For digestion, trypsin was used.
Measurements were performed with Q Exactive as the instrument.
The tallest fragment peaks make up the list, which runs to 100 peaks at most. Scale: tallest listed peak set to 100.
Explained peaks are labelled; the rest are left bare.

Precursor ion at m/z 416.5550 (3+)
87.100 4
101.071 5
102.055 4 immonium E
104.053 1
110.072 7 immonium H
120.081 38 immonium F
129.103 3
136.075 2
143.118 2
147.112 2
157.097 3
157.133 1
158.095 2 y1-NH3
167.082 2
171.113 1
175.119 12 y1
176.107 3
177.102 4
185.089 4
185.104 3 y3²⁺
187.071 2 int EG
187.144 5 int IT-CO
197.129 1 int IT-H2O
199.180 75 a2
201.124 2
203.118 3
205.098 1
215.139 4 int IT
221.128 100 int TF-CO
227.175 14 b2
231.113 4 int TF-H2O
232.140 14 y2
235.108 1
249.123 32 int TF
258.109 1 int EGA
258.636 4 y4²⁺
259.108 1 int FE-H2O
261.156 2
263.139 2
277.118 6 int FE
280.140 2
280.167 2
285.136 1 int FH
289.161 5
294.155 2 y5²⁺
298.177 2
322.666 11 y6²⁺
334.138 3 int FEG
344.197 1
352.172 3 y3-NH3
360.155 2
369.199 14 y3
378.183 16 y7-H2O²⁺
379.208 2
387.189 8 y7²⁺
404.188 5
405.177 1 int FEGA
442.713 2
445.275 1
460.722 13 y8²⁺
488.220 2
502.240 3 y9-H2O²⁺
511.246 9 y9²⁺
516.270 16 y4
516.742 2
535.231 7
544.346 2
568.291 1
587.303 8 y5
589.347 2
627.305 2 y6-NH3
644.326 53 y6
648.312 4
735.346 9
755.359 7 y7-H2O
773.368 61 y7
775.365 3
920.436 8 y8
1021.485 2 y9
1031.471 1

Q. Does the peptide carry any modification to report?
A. Negative.

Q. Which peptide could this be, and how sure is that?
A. LITFEGAFHGR
Match confidence: 99%
Another precursor seems to contribute: AAHVPLIVAINK, charge 3, m/z 415.93; its peaks: y1 147.112, y2 261.156, b3 280.140, b4 379.208, y4 445.275, y5 544.346, b6 589.347